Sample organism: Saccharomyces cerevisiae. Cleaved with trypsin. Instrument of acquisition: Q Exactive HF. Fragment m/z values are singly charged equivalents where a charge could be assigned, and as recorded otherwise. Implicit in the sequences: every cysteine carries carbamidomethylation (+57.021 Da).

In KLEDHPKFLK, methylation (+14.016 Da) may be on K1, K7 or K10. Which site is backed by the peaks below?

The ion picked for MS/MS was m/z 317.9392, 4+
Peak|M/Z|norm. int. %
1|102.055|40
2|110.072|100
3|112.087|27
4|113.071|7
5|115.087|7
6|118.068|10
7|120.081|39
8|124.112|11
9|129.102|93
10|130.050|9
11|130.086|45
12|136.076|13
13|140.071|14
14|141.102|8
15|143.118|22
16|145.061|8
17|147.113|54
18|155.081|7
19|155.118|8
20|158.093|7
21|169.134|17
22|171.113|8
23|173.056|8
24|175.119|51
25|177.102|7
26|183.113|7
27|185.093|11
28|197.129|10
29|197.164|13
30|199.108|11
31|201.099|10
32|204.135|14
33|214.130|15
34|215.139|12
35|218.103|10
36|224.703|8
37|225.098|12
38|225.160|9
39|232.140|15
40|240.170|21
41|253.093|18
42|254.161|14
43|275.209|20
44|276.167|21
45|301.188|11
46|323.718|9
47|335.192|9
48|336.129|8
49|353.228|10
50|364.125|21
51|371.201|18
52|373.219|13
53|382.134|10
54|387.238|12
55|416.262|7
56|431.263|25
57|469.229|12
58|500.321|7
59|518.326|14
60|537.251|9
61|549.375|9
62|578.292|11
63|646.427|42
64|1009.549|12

Modification at K7 explains y1 at 147.113 and y3^2 at 204.135; modification at K10 does not. ion(s): y5^2 at 323.718, y4 at 549.375 and y5 at 646.427 | fits: K7 | does not fit: K1. K7 is the modified position, so the peptide reads KLEDHPK[Methyl]FLK.

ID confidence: 0.85
Peak annotations: Imm-E 102.055; Imm-H 110.072; Imm-F 120.081; y1-18 129.102; y1-17 130.086; y1 147.113; y3^2 204.135; b2-17 225.160; y5^2 323.718; internal EDH-18 364.125; internal EDH 382.134; internal PK[Methyl]F 387.238; b4-17 469.229; internal PK[Methyl]FL 500.321; y4 549.375; y5 646.427; b8 1009.549